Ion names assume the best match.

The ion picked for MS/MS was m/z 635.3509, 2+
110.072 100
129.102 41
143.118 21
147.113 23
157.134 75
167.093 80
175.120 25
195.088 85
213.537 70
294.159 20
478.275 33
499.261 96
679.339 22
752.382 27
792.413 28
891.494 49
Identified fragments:
- 147.113: y1
- 679.339: y6
- 792.413: y7
- 891.494: y8
- 478.275: b5
- 129.102: y1-H2O
- 157.134: a2
- 167.093: int GH-CO
- 195.088: int GH
- 294.159: int GHV
- 110.072: immonium H
Interpretation: AIGHVLPELNGK + a sodium ion in place of a proton (+21.982 Da) (site open)
Certainty: 0.40
Observed mass: 1268.687 Da

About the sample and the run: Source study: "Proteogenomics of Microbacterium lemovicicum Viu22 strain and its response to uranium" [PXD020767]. Sample: Microbacterium sp. LEw-1055. Recorded for this sample: strain: Viu22. The proteins had been digested by trypsin. Measured on Q Exactive HF.